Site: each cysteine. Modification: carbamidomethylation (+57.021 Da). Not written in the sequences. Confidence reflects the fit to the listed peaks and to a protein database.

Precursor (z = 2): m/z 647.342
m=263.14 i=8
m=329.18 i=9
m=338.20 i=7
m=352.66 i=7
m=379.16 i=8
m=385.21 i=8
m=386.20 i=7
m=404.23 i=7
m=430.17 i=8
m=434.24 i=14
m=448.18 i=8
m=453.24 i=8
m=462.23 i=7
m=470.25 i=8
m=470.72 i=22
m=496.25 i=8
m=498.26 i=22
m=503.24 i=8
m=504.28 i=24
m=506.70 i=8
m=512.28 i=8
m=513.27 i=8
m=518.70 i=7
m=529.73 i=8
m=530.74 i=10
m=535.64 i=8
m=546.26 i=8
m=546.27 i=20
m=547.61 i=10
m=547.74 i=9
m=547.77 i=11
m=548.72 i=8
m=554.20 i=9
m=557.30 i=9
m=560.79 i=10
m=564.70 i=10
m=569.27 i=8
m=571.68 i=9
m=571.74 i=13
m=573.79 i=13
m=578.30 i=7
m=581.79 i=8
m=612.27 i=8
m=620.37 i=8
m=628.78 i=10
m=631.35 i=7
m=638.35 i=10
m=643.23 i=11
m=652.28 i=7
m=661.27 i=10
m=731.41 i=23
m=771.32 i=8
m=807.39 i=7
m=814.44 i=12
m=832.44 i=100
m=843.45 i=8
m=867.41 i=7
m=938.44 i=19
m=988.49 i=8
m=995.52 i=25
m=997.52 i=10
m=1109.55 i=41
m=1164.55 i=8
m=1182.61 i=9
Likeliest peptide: LANYTNLTQGAK (probable, 90%)
PTMs: none
Elemental formula: C56H92N16O19
Calculated mass: 1292.6725 Da
Bond coverage: 5 of 11
Organism: Bos taurus
Stretches of unproven order: L1-A2, N6-L7, T8-K12
Explained peaks: y8 at 832.44 | y10 at 1109.55 | y9 at 995.52 | y5 at 504.28 | y7 at 731.41 | y9++ at 498.26 | y10-H2O++ at 546.27 | y8-H2O at 814.44 | p-H2O++ at 638.35 | internal TNL at 329.18 | b5-NH3 at 546.26 | y4-H2O at 385.21 | y11-H2O++ at 581.79 | b4 at 462.23 | y4-NH3 at 386.20

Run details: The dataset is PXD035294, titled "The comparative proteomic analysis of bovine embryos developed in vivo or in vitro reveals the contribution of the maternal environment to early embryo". Sampled organism(s): Bos taurus. Enzyme: trypsin. Which instrument? timsTOF.